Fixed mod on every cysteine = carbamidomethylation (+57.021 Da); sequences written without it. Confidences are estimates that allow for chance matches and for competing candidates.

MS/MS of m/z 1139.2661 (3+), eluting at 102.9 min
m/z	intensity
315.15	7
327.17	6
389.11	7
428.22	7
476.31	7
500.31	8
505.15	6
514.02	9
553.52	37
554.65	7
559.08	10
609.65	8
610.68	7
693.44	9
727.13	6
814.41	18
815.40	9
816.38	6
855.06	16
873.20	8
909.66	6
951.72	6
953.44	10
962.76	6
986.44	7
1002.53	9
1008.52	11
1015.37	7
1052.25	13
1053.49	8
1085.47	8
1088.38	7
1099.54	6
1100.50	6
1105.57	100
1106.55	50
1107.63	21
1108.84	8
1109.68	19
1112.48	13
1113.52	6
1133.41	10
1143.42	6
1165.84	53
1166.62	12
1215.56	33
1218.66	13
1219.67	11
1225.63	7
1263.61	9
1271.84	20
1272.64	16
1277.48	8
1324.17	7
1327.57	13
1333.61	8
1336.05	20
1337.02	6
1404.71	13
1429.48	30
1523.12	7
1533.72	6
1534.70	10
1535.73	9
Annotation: y4 = 500.31, y5²⁺ +E = 315.15, y7 +GQ = 814.41, y8²⁺ +H = 476.31, y9 +G = 1008.52, y10 +P = 1105.57, y10²⁺ = 553.52, y11 +I = 1218.66, y12 +D = 1333.61, y13 +A = 1404.71, y14 +E = 1533.72, y17²⁺ +GKV = 909.66, y18²⁺ +W = 1002.53, y19²⁺ +V = 1052.25, y20²⁺ +N[Deamidated] = 1109.68, y21²⁺ +L = 1165.84, y22²⁺ +V = 1215.56, y24²⁺ +QL = 1336.05, y25²⁺ +W = 1429.48, y25³⁺ = 953.44, b6 = 559.08, b8 +WQ = 873.20, b9 +L = 986.44, b10 +V = 1085.47, b20²⁺ = 1099.54, y20-H2O²⁺ = 1100.50, y23-NH3²⁺ or y23-H2O²⁺ = 1263.61, p-H2O³⁺ = 1133.41, y7 M+1 = 815.40, y10 M+1 = 1106.55, y11 M+1 = 1219.67
Possible peptides: {"GLSDGEWQLVLN[Deamidated]VWGKVEADIPGHGQEVLIR": 0.70, "GLSDGEWQLVLNVWGKVEADIPGHGQEVLIR at M+1": 0.25}
Source protein: Myoglobin (MB, P02144)
Location: 2-32

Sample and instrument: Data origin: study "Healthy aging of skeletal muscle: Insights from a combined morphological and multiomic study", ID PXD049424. The sample originates from Homo sapiens. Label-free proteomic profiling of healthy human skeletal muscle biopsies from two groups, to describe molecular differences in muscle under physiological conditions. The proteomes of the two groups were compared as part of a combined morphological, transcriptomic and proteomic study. Experimental condition: material: skeletal muscle biopsy; clinical group: healthy (no neuromuscular disorder); extract: whole tissue protein lysate, tryptic digest. The proteins underwent trypsin digestion. Note that the data were acquired on Orbitrap Fusion Lumos with HCD fragmentation. Fragment m/z values are accurate only to about 0.5.